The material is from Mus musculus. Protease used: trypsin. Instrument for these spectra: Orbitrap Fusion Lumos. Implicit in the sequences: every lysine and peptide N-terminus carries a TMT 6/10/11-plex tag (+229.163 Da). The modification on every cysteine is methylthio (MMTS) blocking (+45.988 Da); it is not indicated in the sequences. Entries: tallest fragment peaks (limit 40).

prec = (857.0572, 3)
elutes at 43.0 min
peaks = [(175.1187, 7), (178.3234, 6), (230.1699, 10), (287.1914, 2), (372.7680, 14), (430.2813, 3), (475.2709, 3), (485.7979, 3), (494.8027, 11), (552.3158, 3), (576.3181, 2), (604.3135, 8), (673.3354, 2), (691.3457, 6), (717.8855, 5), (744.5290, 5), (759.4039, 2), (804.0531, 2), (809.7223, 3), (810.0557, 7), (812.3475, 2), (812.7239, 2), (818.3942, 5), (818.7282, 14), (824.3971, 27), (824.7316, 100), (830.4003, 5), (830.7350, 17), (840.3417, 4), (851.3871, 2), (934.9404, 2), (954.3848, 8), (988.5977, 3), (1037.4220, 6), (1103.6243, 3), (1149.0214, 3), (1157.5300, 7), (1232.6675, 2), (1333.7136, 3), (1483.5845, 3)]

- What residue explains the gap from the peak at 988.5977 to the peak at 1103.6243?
  Delta = 115.0266; match: aspartate (D) (residue mass 115.0269).

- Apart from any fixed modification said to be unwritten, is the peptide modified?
  Yes. Modification entry: phosphorylation on T8.

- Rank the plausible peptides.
  GSTESCNT[Phospho]TTEDEDLKVR, probability 95%

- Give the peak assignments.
  y1 = 175.1187; tag ion = 230.1699; b1 = 287.1914; y4++ = 372.7680; y5++ = 430.2813; b3 = 475.2709; y6-H2O++ = 485.7979; y6++ = 494.8027; y7++ = 552.3158; a4 = 576.3181; b4 = 604.3135; b5-H2O = 673.3354; b5 = 691.3457; y10++ = 717.8855; y4 = 744.5290; y11-H3PO4++ = 759.4039; a6 = 812.3475; precursor-H3PO4+++ = 824.3971; b6 = 840.3417; precursor-NH3+++ = 851.3871; b7 = 954.3848; y6 = 988.5977; b8-H3PO4 = 1037.4220; y7 = 1103.6243; y8 = 1232.6675; y9 = 1333.7136; b12-H3PO4 = 1483.5845

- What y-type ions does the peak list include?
  y1, y4, y5, y6, y7, y8, y9 and y10.

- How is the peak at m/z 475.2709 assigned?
  You are looking at b3 at m/z 475.2709, which corresponds to the first 3 residues (GST), charge 1+.

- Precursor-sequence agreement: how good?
  With a calculated m/z of 857.0570, the error comes to +0.3 ppm.

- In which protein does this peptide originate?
  Calcium/calmodulin-dependent protein kinase type II subunit gamma (Camk2g, Q923T9), residues 380 to 397.